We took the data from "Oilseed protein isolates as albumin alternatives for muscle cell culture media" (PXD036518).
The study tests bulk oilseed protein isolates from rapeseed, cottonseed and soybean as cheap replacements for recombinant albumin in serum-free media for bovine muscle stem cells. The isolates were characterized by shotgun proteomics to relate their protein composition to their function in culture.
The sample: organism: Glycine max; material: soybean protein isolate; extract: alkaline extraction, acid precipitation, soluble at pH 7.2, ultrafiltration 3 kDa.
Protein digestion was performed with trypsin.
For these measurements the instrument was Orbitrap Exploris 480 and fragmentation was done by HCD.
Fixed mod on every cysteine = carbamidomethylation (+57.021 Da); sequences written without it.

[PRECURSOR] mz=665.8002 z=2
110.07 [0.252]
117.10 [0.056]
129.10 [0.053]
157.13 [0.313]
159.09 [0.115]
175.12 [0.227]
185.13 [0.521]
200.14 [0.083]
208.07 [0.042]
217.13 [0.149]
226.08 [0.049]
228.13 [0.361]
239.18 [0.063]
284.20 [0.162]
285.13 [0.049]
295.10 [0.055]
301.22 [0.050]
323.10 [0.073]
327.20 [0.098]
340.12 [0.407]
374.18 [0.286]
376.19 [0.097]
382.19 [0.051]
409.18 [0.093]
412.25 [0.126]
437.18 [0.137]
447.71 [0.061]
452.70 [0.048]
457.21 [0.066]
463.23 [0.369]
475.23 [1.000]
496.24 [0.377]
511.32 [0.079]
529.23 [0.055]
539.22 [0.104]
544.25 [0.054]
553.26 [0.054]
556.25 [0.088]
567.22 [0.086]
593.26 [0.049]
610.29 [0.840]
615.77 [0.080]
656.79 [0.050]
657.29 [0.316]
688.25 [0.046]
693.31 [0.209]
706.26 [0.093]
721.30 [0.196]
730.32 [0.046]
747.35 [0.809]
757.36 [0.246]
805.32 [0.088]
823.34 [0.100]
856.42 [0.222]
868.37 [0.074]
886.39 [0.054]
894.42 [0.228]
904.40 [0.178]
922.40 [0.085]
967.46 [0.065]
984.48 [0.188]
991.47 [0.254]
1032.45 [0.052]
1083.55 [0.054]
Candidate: (pyro)-QNNPFHFSSNR
Assignment confidence: 99%
PTMs: cyclisation to pyroglutamate on the N-terminus
Calculated mass: 1329.5850 Da
Share of listed intensity explained: 52%
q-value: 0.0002
Precursor neutral mass: 1329.586 Da
Residues whose order the peaks leave open: Q1-N2, S9-N10
Ions assigned: 110.07 is immonium H; 175.12 is y1; 208.07 is b2-18; 226.08 is b2; 285.13 is internal-FH; 323.10 is b3-17; 340.12 is b3; 374.18 is y6^2; 376.19 is y3; 382.19 is internal-PFH; 409.18 is a4; 437.18 is b4; 447.71 is y7^2; 463.23 is y4; 496.24 is y8^2; 553.26 is y9^2; 567.22 is b5-17; 593.26 is y5-17; 610.29 is y5; 656.79 is precursor-18^2; 657.29 is precursor-17^2; 693.31 is a6; 721.30 is b6; 730.32 is y6-17; 747.35 is y6; 868.37 is b7; 894.42 is y7; 991.47 is y8